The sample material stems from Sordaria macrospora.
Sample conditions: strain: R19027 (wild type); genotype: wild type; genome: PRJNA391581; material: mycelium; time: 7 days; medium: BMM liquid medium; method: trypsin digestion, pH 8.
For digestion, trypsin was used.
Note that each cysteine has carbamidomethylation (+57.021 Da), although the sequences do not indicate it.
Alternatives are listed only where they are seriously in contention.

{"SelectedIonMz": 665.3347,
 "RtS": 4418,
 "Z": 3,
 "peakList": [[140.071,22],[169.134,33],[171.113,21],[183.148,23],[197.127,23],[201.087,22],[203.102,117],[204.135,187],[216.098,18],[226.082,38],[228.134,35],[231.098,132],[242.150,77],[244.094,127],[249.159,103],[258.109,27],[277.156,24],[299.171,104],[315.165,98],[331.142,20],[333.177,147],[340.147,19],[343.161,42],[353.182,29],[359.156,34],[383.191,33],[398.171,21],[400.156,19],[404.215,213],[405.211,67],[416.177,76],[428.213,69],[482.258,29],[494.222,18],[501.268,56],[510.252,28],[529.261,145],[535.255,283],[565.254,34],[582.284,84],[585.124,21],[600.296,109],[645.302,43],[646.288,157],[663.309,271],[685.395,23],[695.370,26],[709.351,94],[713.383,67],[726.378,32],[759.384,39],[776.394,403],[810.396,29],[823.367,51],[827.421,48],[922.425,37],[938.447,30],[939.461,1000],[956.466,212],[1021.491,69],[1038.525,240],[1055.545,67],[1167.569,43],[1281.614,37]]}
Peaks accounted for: 204.135 y2+; 333.177 y3+; 404.215 y4+; 535.255 y5+; 663.309 y6+; 776.394 y7+; 939.461 y8+; 1038.525 y9+; 1167.569 y10+; 1281.614 y11+; 231.098 b2+; 359.156 b3+; 416.177 b4+; 529.261 b5+; 600.296 b6+; 713.383 b7+; 827.421 b8+; 956.466 b9+; 1055.545 b10+; 315.165 y3-H2O+; 645.302 y6-H2O+; 646.288 y6-NH3+; 922.425 y8-NH3+; 1021.491 y9-NH3+; 398.171 b4-H2O+; 582.284 b6-H2O+; 695.370 b7-H2O+; 810.396 b8-NH3+; 203.102 a2+; 501.268 a5+; 171.113 internal-GI; 201.087 internal-AE; 216.098 internal-NE-CO; 226.082 internal-NE-H2O; 228.134 internal-LN; 242.150 internal-LQ; 244.094 internal-NE; 249.159 internal-YL-CO; 258.109 internal-EQ; 277.156 internal-YL; 299.171 internal-QGI; 331.142 internal-QMA; 343.161 internal-NEV; 405.211 internal-YLQ; 428.213 internal-EQGI
Interpretation: TEQGIALNEVYLQMAEGK 99%
Molecular formula: C86H140N22O30S | Calculated mass: 1992.9826 Da | Intensity explained: 90% | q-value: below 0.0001 | Protein's organism: Sordaria macrospora